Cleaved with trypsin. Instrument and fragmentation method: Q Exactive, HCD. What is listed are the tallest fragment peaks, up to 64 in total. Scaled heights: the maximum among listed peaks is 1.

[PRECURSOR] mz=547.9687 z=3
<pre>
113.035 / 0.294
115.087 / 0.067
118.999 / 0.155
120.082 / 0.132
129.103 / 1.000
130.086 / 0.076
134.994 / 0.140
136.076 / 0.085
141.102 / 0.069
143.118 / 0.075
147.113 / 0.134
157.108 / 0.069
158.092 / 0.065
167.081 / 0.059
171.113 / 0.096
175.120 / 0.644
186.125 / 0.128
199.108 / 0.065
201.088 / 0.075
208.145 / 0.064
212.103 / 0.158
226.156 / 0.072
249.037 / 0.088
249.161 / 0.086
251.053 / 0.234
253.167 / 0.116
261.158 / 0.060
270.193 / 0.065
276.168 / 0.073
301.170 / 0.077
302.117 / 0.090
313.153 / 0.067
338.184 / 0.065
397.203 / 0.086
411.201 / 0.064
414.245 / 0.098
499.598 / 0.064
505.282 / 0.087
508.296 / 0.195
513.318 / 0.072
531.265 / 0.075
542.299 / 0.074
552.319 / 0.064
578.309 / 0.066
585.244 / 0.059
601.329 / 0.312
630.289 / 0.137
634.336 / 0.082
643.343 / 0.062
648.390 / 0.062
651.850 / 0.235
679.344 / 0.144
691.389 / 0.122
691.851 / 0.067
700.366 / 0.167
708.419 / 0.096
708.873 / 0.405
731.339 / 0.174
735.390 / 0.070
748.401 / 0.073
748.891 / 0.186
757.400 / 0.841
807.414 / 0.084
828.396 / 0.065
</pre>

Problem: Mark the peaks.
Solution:
y1 +R 175.120
y5 708.419
y8++ +GHI 508.296
y10++ +GE 601.329
y11++ +T 651.850
y12++ +N 708.873
y13++ +P 757.400
b2 +KP 226.156
b8++ 411.201
y1-H2O 157.108
y1-NH3 158.092
y5-NH3 691.389
y11-NH3++ 643.343
y12-NH3++ 700.366
y13-H2O++ 748.401
y13-NH3++ 748.891
b2-H2O 208.145
int PN 212.103
int LR 270.193
int PNT 313.153
immonium Y 136.076

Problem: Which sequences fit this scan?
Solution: KPNTGEGHITYLRR
Probability: 0.99
Also possible: n/a

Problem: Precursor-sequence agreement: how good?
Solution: Theoretical m/z 547.9655; mass error +5.8 ppm.

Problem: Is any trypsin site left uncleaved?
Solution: 1: after R13.